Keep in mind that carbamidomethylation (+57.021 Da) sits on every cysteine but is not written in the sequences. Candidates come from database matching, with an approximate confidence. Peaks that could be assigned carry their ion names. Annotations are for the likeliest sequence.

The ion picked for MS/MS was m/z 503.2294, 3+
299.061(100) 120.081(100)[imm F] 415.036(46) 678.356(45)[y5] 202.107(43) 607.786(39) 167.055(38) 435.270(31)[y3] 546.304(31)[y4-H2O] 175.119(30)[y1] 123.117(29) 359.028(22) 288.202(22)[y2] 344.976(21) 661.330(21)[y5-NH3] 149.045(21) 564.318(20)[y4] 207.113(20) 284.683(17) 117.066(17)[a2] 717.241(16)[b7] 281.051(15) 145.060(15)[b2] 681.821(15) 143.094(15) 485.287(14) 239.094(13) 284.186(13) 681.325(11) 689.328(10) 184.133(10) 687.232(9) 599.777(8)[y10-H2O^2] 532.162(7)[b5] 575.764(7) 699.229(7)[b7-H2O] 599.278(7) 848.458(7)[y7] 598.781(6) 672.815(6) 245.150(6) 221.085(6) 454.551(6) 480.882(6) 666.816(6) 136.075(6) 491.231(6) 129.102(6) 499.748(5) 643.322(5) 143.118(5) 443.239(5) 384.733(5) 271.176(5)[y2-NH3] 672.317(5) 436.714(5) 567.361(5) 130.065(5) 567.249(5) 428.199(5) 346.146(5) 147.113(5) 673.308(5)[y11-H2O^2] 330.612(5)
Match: GSFSEQGINEFLR, carrying an aluminium ion in place of three protons (+23.958 Da) at an undetermined site
How sure: 0.90
Protein: Protein disulfide-isomerase A6 (Pdia6, Q922R8); Organism: Mus musculus; Precursor neutral mass: 1506.666 Da

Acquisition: organism=Mus musculus. The sample: strain: C57BL/6; material: jejunum enterocytes. Proteins were proteolysed with trypsin. Peptide fragmentation: HCD.